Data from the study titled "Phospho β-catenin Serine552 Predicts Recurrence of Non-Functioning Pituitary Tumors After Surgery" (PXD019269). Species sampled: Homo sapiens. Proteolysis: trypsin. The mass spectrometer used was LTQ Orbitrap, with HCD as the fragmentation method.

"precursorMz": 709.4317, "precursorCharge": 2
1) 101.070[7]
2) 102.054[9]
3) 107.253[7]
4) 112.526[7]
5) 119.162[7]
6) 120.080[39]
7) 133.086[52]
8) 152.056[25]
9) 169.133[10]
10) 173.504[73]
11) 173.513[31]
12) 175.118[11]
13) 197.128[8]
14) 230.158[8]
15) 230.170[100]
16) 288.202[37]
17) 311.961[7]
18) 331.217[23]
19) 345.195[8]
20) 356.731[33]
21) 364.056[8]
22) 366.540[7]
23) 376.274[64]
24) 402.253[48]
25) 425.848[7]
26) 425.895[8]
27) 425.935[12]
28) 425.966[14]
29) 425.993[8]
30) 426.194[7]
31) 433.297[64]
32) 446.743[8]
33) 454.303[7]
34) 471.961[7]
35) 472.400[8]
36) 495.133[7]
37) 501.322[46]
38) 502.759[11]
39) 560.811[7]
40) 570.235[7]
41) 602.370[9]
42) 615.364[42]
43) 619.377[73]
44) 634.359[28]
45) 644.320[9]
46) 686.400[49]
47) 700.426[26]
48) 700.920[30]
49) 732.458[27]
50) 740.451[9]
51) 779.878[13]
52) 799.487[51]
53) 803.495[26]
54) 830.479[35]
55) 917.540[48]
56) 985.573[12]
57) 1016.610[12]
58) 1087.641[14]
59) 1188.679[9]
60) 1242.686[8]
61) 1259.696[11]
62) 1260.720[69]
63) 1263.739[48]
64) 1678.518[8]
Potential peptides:
1. (tmt)-TAVNALWGK(tmt) | almost certain
Mods: a TMT 6/10/11-plex tag on the N-terminus and a TMT 6/10/11-plex tag on K9 | Calculated mass: 1416.8495 Da | Precursor mass error: -0.4 ppm | Share of listed intensity explained: 50% | Source protein: Hemoglobin subunit delta (HBD, P02042) | Precursor neutral mass: 1416.849 Da
Annotation:
m/z 230.170: whole tag
m/z 331.217: b1
m/z 376.274: y1
m/z 402.253: b2
m/z 433.297: y2
m/z 501.322: b3
m/z 615.364: b4
m/z 619.377: y3
m/z 686.400: b5
m/z 700.426: precursor-H2O²⁺
m/z 700.920: precursor-NH3²⁺
m/z 732.458: y4
m/z 799.487: b6
m/z 803.495: y5
m/z 917.540: y6
m/z 985.573: b7
m/z 1016.610: y7
m/z 1087.641: y8